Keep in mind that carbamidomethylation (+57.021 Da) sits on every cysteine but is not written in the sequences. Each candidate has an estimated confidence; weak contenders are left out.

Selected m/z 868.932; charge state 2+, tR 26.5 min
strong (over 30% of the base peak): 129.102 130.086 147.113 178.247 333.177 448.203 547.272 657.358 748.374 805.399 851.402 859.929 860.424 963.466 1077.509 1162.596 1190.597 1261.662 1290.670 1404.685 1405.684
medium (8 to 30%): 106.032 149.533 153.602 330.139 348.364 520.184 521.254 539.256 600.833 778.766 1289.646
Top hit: RSYNLNTGGNIVS(fo)GEK, 90%
PTMs: formylation on S13
Chemical formula: C72H117N23O27
Matched intensity: 72%
Precursor neutral mass: 1735.849 Da
Assigned peaks:
- 129.102: y1-H2O
- 130.086: y1-NH3
- 147.113: y1
- 330.139: internal-NTGG
- 333.177: y3
- 448.203: y4
- 539.256: b10++
- 547.272: y5
- 748.374: b6
- 859.929: precursor-H2O++
- 860.424: precursor-NH3++
- 963.466: b9
- 1077.509: b10
- 1162.596: a11
- 1190.597: b11
- 1261.662: a12
- 1289.646: b12
- 1404.685: b13
- 1405.684: b13 M+1

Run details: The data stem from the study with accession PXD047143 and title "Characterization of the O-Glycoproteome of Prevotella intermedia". The sample was sourced from Prevotella intermedia ATCC 25611 = DSM 20706. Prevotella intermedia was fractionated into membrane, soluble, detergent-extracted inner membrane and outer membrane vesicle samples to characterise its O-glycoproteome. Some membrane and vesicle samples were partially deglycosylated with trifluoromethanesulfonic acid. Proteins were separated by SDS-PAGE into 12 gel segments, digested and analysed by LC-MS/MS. Protein cleavage by trypsin. Note that the instrument was Orbitrap Fusion Lumos.